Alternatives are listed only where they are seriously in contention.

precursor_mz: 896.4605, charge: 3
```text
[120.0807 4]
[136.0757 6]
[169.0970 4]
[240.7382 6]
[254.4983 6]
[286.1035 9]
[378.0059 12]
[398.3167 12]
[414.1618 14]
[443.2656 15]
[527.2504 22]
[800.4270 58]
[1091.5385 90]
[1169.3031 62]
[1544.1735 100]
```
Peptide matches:
- [Formyl]-EQQLQLPAFPTTTIGSFPQTAEVR, 0.40
Observed mass: 2686.360 Da
Interpreted peaks:
immonium F: 120.0807
int(PA): 169.0970
b2: 286.1035
b3: 414.1618
b4: 527.2504
y7: 800.4270
y10: 1091.5385

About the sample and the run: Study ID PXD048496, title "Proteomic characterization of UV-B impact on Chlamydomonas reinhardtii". The specimen is from Chlamydomonas reinhardtii. Recorded for this sample: material: cells, membrane-enriched pellet; treatment: UV-B; time: 16 h; medium: High Salt Medium. Proteolysis was carried out with trypsin. Measurements were performed with Q Exactive HF as the instrument.